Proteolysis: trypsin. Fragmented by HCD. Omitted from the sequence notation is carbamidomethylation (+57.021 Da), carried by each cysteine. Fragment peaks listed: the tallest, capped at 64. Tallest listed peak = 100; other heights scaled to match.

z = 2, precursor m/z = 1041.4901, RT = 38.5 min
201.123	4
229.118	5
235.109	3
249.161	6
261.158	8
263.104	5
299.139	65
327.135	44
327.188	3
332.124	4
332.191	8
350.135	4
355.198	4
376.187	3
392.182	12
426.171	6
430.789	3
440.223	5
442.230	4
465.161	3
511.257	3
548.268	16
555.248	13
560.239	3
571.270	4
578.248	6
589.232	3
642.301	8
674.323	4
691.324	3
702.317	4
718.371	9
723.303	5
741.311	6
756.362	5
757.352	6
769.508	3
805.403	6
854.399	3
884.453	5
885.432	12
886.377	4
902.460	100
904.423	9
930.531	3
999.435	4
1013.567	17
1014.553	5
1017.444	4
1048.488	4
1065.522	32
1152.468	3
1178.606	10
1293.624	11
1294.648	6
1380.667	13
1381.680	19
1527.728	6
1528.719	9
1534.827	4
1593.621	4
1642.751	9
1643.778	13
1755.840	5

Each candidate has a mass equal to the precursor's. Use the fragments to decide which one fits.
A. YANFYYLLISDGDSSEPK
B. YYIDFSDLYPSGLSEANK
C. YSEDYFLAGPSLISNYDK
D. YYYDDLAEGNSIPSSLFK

YYIDFSDLYPSGLSEANK, candidate B. Count of matched b and y ions: 1 for A, 18 for B, 0 for C and 3 for D.

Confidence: firm, 99%
Peak assignments: 201.123 = internal LS, 229.118 = internal ID, 235.109 = internal FS, 261.158 = y2+, 263.104 = internal DF, 299.139 = a2+, 327.135 = b2+, 332.124 = internal DFS-H2O, 332.191 = y3+, 350.135 = internal DFS, 355.198 = internal PSGL, 376.187 = internal IDF, 392.182 = internal YID, 440.223 = b3+, 442.230 = internal PSGLS, 465.161 = internal DFSD, 548.268 = y5+, 555.248 = b4+, 571.270 = internal PSGLSE, 674.323 = a5+, 702.317 = b5+, 718.371 = y7+, 805.403 = y8+, 884.453 = y9-H2O+, 885.432 = y9-NH3+, 886.377 = b7-H2O+, 902.460 = y9+, 999.435 = b8-H2O+, 1017.444 = b8+, 1048.488 = y10-NH3+, 1065.522 = y10+, 1178.606 = y11+, 1293.624 = y12+, 1380.667 = y13+, 1381.680 = y13+ 13C, 1527.728 = y14+, 1528.719 = y14+ 13C, 1642.751 = y15+, 1755.840 = y16+